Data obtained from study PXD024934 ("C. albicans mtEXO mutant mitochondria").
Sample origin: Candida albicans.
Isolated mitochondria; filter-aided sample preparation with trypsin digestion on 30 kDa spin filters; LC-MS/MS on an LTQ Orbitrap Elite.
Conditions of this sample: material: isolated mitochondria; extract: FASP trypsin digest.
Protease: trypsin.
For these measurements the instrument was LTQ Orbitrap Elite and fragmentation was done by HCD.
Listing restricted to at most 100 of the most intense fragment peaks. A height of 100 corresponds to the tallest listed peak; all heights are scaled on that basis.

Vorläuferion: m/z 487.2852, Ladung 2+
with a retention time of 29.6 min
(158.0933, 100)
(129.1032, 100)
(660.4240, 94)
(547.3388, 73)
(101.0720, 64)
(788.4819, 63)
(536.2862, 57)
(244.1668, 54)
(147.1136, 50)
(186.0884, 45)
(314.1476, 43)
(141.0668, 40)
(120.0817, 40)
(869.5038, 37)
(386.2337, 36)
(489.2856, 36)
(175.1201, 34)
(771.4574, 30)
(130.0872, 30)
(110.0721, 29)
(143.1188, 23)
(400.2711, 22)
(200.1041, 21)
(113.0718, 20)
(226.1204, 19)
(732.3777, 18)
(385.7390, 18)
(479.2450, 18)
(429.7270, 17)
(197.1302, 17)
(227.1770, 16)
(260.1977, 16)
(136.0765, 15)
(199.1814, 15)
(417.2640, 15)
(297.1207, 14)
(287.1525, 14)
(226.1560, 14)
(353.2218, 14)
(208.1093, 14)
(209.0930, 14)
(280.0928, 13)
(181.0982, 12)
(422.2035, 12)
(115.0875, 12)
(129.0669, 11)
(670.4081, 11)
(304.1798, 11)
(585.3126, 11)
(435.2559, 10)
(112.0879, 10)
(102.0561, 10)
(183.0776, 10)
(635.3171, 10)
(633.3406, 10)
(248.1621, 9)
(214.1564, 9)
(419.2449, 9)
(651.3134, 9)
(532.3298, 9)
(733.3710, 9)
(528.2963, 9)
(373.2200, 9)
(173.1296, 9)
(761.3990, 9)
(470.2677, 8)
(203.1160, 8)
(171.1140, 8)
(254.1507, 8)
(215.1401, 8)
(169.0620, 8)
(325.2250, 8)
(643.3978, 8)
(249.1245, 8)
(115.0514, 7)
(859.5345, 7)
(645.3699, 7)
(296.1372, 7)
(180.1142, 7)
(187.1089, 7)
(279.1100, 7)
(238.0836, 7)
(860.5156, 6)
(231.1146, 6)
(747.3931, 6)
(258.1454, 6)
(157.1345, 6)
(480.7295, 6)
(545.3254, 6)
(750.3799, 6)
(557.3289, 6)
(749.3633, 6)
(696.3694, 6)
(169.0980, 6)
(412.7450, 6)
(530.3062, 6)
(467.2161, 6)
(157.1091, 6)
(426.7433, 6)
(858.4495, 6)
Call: NAQLFRPK
ID confidence: 99%
PTMs: none
Elemental formula: C44H72N14O11
Matched intensity: 49%
Bond coverage: 6 of 7
Stretches of unproven order: N1-A2
Peak labels:
* 101.0720 = Imm-Q
* 112.0879 = Imm-R-NH3
* 120.0817 = Imm-F
* 129.1032 = y1-H2O
* 130.0872 = y1-NH3
* 147.1136 = y1
* 158.0933 = a2
* 169.0620 = b2-NH3
* 186.0884 = b2
* 226.1560 = y2-H2O
* 244.1668 = y2
* 296.1372 = b3-H2O
* 297.1207 = b3-NH3
* 314.1476 = b3
* 386.2337 = y6-NH3²⁺
* 400.2711 = y3
* 417.2640 = LFR internal
* 530.3062 = y4-NH3
* 545.3254 = QLFR internal
* 547.3388 = y4
* 643.3978 = y5-NH3
* 660.4240 = y5
* 771.4574 = y6-NH3
* 788.4819 = y6